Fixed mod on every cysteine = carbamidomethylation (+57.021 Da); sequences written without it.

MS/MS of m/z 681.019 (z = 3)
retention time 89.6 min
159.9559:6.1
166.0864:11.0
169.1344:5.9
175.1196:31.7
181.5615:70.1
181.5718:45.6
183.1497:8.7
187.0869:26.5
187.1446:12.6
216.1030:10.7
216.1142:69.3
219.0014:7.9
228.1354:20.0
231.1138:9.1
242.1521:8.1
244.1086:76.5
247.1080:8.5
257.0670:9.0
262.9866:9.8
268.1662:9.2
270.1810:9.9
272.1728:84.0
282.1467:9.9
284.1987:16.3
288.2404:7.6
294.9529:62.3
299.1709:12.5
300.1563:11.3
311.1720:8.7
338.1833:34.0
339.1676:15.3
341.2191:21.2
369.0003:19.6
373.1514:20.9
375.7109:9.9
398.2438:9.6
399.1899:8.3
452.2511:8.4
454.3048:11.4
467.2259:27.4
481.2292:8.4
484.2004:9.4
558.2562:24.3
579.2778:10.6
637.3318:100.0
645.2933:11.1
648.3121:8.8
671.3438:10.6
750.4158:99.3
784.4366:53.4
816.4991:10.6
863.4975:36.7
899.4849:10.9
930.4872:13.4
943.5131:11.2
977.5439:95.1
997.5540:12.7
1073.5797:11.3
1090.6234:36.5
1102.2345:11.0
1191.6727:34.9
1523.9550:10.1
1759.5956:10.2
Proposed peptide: GWEYSNLTLNLLK[Acetyl]EYR (prob. 99%)
PTMs: acetylation on K13; Chemical formula: C94H141N23O28; Explained intensity: 51%; Backbone bonds with an ion: 11 of 15; Protein match: 5'-3' exoribonuclease 1 (XRN1, P22147); Precursor neutral mass: 2040.035 Da; Order taken from the database: G1-W2, Y4-L7
Interpreted peaks: y1 at 175.12, a2 at 216.11, internal NL at 228.14, b2 at 244.11, internal K[Acetyl]E-H2O at 282.15, internal LK[Acetyl] at 284.20, internal K[Acetyl]E at 300.16, y2 at 338.18, internal LNL at 341.22, b3 at 373.15, y5²⁺ at 375.71, internal LNLL at 454.30, y3 at 467.23, y4 at 637.33, y5 at 750.42, y6 at 863.50, y7 at 977.54, y8 at 1090.62, y9 at 1191.67

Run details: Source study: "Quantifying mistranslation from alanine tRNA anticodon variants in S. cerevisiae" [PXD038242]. The sample material stems from Saccharomyces cerevisiae. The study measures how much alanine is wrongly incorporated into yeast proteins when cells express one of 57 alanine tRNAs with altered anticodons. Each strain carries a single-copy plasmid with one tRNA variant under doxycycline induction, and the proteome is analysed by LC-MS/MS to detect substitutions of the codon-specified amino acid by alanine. Sample conditions: material: cells; medium: medium lacking leucine and uracil. Digestion enzyme: trypsin. Precursors were fragmented using HCD; instrument: Orbitrap Eclipse.